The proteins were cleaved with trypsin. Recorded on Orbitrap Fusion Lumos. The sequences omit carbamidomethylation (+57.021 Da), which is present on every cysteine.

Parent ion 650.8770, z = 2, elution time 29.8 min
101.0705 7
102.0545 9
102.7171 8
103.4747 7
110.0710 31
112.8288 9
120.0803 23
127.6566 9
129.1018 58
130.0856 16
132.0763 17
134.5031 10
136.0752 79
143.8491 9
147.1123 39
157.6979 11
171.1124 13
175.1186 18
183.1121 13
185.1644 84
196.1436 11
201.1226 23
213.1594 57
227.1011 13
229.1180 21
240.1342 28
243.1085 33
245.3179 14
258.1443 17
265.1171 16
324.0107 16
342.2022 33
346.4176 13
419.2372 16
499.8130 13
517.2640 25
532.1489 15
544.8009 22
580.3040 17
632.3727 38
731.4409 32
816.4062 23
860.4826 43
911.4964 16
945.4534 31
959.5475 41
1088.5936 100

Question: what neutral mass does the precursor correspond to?
Result 1299.739 Da; calc: (m/z − 1.00728) × 2.

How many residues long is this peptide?
11 amino acid residues.

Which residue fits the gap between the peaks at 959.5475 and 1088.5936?
They sit 129.0461 apart, and that matches glutamate (E) (residue mass 129.0426).

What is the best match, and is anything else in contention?
IVEVEVESLRK (very high, 99%)

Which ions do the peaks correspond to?
1088.59 y9+ | 185.16 a2+ | 129.10 y1-H2O+ | 213.16 b2+ | 860.48 y7+ | 959.55 y8+ | 147.11 y1+ | 632.37 y5+ | 342.20 b3+ | 731.44 y6+ | 201.12 int SL | 544.80 y9++ | 229.12 int VE | 130.09 y1-NH3+ | 183.11 int SL-H2O | 102.05 immonium E

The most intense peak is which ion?
m/z: 1088.5936 | Ion: y9+ | Description: the last 9 residues (EVEVESLRK), charge 1+